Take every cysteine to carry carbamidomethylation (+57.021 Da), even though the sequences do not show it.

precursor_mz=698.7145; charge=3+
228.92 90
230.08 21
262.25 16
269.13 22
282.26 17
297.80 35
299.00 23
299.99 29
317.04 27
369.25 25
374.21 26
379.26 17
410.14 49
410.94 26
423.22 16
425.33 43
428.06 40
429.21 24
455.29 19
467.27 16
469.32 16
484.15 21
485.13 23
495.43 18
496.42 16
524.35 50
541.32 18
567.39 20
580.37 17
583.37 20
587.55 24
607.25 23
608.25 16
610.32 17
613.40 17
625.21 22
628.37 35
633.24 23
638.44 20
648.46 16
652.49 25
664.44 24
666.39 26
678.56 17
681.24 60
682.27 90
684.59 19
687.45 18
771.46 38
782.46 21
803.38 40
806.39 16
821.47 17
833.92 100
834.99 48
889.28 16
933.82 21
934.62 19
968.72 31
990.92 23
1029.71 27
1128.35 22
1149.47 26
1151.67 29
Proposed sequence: IDAQGGSGIQTVTDLHQLLK
Reliability: 90%
Calculated mass: 2093.1117 Da
Precursor error: +4.8 ppm
Intensity explained: 25%
Protein: Fructose-6-phosphate aldolase 1 (fsaA, P58423)
Organism: Escherichia coli
Observed mass: 2093.122 Da
Peak identities:
y5	638.44
y11 2+	648.46
y16 2+	833.92
y18 2+ +AQ	933.82
y19 2+ +D	990.92
b2 +ID	228.92
b3 +A	299.99
b4 +Q	428.06
b5 +G	485.13
b4-H2O	410.14
b10-H2O 2+	455.29
y4-NH3 or y8 2+	484.15

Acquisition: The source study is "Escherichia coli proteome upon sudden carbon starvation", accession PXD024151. Sample source (organism): Escherichia coli. Conditions of this sample: material: cells. Proteins were digested with trypsin. For these measurements the instrument was LTQ Orbitrap Elite and fragmentation was done by CID. Fragment tolerance: 0.5 m/z.